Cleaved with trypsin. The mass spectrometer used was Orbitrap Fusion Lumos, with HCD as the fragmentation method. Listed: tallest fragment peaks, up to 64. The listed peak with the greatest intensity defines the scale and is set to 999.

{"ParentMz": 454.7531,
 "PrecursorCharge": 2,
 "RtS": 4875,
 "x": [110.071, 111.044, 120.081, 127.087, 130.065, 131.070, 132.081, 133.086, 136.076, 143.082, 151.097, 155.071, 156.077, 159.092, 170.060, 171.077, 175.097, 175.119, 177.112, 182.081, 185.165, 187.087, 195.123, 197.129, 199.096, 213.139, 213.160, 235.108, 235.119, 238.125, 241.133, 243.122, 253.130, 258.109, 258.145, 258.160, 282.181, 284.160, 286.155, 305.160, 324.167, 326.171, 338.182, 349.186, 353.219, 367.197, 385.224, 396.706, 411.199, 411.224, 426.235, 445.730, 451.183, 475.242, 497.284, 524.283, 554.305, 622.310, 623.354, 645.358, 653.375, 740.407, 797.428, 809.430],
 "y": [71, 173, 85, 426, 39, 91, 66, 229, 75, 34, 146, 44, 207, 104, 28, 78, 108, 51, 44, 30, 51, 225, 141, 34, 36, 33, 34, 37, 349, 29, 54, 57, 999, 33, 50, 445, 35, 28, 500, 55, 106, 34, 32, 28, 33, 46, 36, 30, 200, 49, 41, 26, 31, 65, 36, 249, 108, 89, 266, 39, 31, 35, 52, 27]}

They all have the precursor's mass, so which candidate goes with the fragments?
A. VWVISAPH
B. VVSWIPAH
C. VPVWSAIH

A, VWVISAPH. How many b and y ions match? 9 for A, 3 for B and 3 for C.

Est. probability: 99%
Peak assignments:
m/z 110.071: Imm-H
m/z 156.077: y1
m/z 159.092: Imm-W
m/z 185.165: VI-CO internal
m/z 213.160: VI internal
m/z 235.119: y2-H2O
m/z 253.130: y2
m/z 258.160: a2
m/z 286.155: b2
m/z 324.167: y3
m/z 385.224: b3
m/z 411.199: y4
m/z 524.283: y5
m/z 623.354: y6
m/z 809.430: y7